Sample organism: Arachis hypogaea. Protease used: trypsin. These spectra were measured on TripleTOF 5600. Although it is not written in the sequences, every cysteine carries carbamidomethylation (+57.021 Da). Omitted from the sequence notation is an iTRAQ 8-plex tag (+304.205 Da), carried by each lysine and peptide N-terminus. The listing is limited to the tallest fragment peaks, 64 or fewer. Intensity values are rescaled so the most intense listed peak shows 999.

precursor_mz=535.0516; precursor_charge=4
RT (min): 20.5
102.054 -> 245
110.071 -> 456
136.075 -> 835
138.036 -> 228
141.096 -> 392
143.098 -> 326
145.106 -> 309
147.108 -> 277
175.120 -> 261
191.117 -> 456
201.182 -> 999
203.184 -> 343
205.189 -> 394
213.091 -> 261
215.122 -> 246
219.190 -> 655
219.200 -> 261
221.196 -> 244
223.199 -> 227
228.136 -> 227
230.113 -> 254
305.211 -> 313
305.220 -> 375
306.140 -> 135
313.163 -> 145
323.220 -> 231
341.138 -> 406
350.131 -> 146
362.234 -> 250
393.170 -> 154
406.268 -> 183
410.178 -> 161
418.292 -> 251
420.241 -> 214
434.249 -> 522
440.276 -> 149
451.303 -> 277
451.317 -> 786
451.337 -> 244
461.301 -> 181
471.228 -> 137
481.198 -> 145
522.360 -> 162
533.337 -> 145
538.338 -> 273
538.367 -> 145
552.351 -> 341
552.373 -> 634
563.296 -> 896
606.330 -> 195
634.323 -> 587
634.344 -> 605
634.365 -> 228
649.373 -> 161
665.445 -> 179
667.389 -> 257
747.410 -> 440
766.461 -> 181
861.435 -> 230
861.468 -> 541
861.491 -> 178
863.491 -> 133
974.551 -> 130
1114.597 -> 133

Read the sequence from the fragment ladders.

At charge 4+, a precursor m/z of 535.0516 gives a neutral mass of 2136.177 Da.

In the y series, reading runs from the C-terminus and begins at water plus a proton (19.018):
y1 451.317: +432.299 = K(+304.21)
y2 552.373: +101.056 = T
y3 665.445: +113.072 = L/I
Mass difference, last y ion to MH+: 1471.74 = a stretch of undetermined residues

The b ladder begins at 1.007 (a proton) and is read from the N-terminus:
b1 434.249: +433.242 = E with the terminal +304.21
b2 563.296: +129.047 = E
b3 634.344: +71.048 = A
b4 747.410: +113.066 = L/I
b5 861.468: +114.058 = N
b6 974.551: +113.083 = L/I

From b 974.551, y 665.445 and the neutral mass: 498.20 = a stretch of undetermined residues

Sequence with mass gaps: EEALNL[498.20]LTK. Each L may be isoleucine.

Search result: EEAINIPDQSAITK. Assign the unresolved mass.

PDQSA weighs 498.207, for the gap of 498.20.
The peptide's calculated mass is 2136.189 Da.

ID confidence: 99%
Fragment matches: 102.054 = imm(E), 305.211 = whole tag, 406.268 = a1, 434.249 = b1, 451.317 = y1, 552.373 = y2, 563.296 = b2, 606.330 = a3, 634.344 = b3, 665.445 = y3, 747.410 = b4, 861.468 = b5, 974.551 = b6